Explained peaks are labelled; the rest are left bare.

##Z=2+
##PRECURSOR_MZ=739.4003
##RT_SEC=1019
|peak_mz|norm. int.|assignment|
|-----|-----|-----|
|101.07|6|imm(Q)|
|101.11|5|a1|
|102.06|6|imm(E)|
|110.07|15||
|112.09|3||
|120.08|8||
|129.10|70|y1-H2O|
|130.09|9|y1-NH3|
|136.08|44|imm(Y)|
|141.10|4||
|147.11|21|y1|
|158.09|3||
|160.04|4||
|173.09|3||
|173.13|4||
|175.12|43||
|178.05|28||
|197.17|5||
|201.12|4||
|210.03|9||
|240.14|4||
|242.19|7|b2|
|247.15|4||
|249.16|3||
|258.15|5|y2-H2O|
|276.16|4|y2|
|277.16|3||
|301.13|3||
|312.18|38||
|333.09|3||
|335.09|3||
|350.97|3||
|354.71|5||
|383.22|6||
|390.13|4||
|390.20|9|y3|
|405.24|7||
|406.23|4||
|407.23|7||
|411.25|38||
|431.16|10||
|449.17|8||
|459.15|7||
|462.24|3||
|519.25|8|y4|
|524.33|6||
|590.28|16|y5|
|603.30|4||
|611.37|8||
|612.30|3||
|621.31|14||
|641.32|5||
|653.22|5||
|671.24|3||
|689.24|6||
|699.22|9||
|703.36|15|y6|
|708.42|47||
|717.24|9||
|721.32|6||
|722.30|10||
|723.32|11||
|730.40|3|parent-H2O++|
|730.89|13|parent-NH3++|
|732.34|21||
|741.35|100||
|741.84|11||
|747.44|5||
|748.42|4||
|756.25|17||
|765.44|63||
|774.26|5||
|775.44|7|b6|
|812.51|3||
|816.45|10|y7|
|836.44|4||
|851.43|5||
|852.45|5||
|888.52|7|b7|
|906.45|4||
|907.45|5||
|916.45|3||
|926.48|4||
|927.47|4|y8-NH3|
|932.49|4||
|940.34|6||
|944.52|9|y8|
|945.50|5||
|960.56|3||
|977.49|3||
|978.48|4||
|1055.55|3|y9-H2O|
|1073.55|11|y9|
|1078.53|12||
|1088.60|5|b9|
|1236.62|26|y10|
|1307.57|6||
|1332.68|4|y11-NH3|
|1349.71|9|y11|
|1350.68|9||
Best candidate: KLYEQILAENEK
Confidence: very strong, 99%
Next best: none in contention
Modifications: none
Elemental formula: C66H108N16O22
Calculated mass: 1476.7824 Da
Intensity explained: 31%
Bond coverage: 11 of 11
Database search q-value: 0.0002
Organism: Mus musculus

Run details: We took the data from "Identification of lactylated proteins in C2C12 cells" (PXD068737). The biological source of the sample is Mus musculus. The study examines a lactate-responsive subtype of mitochondria-derived vesicles in mouse C2C12 muscle cells. Cells treated with lactate were lysed and lactylated proteins were enriched by immunoprecipitation with an anti-lactyl-lysine antibody and identified by LC-MS/MS. A single immunoprecipitation run is deposited. Recorded for this sample: strain: C2C12; material: cells; treatment: lactate; dose: 50 mM; extract: anti-lactyl-lysine immunoprecipitation. Protein cleavage by trypsin. Fragment spectra were generated by HCD and measured on Orbitrap Exploris 480.